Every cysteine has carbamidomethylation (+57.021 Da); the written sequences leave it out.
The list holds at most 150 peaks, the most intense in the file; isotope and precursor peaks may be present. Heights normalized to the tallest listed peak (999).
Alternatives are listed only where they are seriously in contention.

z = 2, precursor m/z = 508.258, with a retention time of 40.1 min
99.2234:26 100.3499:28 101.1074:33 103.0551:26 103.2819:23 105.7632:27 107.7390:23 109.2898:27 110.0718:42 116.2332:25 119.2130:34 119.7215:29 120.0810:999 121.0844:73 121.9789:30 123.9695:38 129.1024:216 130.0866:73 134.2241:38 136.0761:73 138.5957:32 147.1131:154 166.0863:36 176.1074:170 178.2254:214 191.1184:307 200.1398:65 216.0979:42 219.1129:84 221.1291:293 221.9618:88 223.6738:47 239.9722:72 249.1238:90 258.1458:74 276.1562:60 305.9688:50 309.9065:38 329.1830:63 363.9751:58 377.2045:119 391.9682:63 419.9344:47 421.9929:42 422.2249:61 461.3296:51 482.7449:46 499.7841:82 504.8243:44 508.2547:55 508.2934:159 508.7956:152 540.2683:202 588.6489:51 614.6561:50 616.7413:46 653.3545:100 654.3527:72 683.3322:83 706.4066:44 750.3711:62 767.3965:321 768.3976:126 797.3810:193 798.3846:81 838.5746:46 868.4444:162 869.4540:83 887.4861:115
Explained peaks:
m/z 101.11: immonium K
m/z 120.08: immonium F
m/z 121.08: immonium F+i
m/z 129.10: y1-H2O
m/z 130.09: y1-NH3
m/z 136.08: immonium Y
m/z 147.11: y1
m/z 216.10: int. TN
m/z 221.13: a2
m/z 249.12: b2
m/z 258.15: y2-H2O
m/z 276.16: y2
m/z 329.18: int. TNI
m/z 377.20: y3
m/z 540.27: y4
m/z 653.35: y5
m/z 654.35: y5+i
m/z 750.37: y6-NH3
m/z 767.40: y6
m/z 768.40: y6+i
m/z 868.44: y7
m/z 869.45: y7+i
Top hit: FTNIYTEK (prob. 0.99)
Mods: none; Theoretical neutral mass: 1014.5022 Da; Bond coverage: 7 of 7; Organism: Plasmodium berghei; Neutral mass: 1014.501 Da; Residues whose order the peaks leave open: none

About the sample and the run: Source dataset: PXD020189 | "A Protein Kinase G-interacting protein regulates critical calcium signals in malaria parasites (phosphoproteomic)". The sample analysed here came from Plasmodium berghei ANKA. The sample: strain: ANKA. Proteins were subjected to digestion with trypsin. The peptides were measured on Orbitrap Fusion Lumos.